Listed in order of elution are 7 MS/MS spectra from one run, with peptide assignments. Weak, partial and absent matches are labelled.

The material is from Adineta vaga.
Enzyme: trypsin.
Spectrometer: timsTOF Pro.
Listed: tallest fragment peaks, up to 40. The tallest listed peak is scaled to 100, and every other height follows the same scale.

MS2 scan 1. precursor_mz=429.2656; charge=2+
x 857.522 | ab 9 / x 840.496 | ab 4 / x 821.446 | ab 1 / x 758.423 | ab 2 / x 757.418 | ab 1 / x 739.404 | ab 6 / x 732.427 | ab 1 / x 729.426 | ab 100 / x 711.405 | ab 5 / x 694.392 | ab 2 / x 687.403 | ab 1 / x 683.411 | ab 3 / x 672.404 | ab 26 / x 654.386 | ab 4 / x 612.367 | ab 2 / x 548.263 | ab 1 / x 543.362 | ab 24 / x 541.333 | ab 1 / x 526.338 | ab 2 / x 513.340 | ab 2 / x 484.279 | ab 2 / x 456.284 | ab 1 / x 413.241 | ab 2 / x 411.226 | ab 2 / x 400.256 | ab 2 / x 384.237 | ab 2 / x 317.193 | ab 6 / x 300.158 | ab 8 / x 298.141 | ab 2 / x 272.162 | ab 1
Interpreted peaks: [(317.193, "y3"), (543.362, "y5"), (672.404, "y6"), (729.426, "y7"), (541.333, "b5"), (612.367, "b6"), (683.411, "b7"), (526.338, "y5-NH3"), (654.386, "y6-H2O"), (298.141, "b3-NH3"), (411.226, "b4-NH3"), (513.340, "a5"), (857.522, "precursor"), (413.241, "internal GELL")]
First choice: KGELLAAR
Reliability: 98%

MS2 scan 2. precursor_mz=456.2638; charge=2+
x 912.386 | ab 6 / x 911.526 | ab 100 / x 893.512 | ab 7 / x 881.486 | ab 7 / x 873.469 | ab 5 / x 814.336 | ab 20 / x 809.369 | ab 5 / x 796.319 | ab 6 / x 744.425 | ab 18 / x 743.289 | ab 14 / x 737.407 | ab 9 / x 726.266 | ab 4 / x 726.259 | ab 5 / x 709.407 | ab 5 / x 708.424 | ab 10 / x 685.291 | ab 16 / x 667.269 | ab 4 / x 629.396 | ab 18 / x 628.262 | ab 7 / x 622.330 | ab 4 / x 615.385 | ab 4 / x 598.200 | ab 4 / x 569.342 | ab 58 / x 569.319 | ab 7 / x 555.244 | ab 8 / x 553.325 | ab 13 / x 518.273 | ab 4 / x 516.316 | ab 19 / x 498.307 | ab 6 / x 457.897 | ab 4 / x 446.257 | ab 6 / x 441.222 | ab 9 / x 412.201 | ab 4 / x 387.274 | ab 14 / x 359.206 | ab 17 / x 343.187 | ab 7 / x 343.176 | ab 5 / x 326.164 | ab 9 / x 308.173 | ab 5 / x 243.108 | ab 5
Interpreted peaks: [(359.206, "y3"), (569.342, "y5"), (343.187, "b2"), (553.325, "b4"), (737.407, "b6"), (708.424, "y6-NH3"), (326.164, "b2-NH3"), (911.526, "precursor")]
First choice: WRPIPSR
Reliability: 35%

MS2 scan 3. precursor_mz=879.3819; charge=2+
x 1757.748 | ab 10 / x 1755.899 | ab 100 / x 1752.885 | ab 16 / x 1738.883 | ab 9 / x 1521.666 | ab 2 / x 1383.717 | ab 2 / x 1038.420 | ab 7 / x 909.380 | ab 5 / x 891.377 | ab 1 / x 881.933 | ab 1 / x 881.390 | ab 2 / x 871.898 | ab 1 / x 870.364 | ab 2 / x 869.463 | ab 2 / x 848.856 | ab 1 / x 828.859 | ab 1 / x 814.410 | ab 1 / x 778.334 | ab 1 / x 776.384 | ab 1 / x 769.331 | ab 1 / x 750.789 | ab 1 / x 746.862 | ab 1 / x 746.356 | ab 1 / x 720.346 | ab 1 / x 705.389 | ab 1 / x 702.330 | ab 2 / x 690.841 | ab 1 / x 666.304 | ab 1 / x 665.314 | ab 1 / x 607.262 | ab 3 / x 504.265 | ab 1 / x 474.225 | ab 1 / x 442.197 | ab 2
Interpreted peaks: [(665.314, "y7"), (909.380, "y9"), (1038.420, "y10"), (778.334, "y15++"), (828.859, "y16++"), (607.262, "b6"), (720.346, "b7"), (891.377, "y9-H2O"), (769.331, "y15-H2O++"), (702.330, "b7-H2O"), (870.364, "precursor-H2O++"), (1757.748, "precursor")]
First choice: TTSTSELEDETSDTGGK
Reliability: 90%

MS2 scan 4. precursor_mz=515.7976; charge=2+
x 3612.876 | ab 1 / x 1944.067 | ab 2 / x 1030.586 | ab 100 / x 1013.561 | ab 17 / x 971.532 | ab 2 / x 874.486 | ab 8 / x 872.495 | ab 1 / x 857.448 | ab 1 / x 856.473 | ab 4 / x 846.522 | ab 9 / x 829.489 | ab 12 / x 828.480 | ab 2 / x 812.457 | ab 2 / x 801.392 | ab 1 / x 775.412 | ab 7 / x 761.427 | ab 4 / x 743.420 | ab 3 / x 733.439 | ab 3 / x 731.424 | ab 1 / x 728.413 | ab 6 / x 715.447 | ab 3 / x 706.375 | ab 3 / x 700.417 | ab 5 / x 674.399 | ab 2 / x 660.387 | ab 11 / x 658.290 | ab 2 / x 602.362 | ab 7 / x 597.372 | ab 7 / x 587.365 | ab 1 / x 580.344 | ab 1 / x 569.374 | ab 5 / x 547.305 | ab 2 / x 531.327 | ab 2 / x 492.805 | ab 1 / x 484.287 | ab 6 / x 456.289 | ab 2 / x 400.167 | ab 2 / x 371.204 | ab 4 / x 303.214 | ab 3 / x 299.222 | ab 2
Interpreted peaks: [(547.305, "y4"), (660.387, "y5"), (775.412, "y6"), (874.486, "y7"), (371.204, "b3"), (484.287, "b4"), (597.372, "b5"), (728.413, "b6"), (856.473, "b7"), (857.448, "y7-NH3"), (580.344, "b5-NH3"), (569.374, "a5"), (700.417, "a6"), (828.480, "a7"), (1030.586, "precursor")]
First choice: RVDLIMQR
Reliability: 99%

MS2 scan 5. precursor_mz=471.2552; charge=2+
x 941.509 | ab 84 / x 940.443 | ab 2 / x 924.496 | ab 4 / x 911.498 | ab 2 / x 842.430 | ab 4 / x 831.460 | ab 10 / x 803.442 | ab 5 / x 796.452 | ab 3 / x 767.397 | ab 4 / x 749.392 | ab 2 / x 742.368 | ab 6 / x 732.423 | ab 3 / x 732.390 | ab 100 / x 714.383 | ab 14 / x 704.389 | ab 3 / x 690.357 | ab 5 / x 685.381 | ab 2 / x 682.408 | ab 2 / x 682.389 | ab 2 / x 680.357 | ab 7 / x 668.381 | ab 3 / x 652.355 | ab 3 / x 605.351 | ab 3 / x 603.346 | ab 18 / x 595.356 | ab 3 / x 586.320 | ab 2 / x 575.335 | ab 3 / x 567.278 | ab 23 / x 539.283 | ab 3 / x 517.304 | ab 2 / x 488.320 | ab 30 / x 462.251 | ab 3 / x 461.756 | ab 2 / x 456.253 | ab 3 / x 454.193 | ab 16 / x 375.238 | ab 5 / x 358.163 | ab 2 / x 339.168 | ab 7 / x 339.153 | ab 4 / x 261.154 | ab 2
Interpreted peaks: [(375.238, "y3"), (488.320, "y4"), (603.346, "y5"), (339.168, "b3"), (454.193, "b4"), (567.278, "b5"), (680.357, "b6"), (767.397, "b7"), (586.320, "y5-NH3"), (749.392, "b7-H2O"), (539.283, "a5"), (462.251, "precursor-H2O++"), (941.509, "precursor")]
First choice: [Gln->pyro-Glu]-QINDILSR
Reliability: 70%

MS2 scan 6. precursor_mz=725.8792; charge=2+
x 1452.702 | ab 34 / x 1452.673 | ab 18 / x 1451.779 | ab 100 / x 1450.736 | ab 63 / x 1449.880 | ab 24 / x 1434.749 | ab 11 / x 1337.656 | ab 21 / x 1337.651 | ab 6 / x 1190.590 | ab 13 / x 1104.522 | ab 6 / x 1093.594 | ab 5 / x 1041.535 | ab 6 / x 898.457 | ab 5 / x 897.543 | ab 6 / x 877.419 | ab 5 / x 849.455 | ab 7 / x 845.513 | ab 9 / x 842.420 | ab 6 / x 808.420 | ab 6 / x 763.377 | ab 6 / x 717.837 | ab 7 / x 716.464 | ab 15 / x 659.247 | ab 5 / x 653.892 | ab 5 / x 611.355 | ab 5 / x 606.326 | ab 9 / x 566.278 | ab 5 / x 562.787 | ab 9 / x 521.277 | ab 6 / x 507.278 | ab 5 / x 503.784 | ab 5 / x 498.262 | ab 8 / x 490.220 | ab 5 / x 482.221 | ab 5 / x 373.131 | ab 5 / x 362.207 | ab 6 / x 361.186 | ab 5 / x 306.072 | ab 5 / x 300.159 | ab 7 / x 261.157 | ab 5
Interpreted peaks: [(716.464, "y7"), (845.513, "y8"), (1190.590, "y11"), (1337.656, "y12"), (261.157, "b2"), (1104.522, "b10"), (1450.736, "precursor")]
First choice: LFDDDEAGKISLK
Reliability: 85%

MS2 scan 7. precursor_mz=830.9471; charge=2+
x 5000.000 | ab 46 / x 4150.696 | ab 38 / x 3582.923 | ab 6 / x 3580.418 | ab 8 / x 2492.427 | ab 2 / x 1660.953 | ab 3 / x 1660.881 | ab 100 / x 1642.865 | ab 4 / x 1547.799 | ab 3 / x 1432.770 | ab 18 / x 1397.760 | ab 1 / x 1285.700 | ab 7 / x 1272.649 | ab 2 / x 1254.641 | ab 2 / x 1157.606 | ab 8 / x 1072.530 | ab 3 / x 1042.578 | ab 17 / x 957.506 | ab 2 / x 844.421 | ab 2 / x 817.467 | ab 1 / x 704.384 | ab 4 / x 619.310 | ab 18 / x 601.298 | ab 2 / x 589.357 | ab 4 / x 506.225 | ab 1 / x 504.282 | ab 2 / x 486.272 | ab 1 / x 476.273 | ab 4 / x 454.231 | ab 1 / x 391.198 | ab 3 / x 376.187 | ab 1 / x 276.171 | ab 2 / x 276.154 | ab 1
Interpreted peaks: [(276.154, "y2"), (476.273, "y4"), (1157.606, "y10"), (1285.700, "y11"), (1432.770, "y12"), (1547.799, "y13"), (376.187, "b3"), (504.282, "b4"), (1272.649, "b11"), (1254.641, "b11-H2O"), (1660.881, "precursor")]
First choice: LDFKEPQIDVSIEK
Reliability: 98%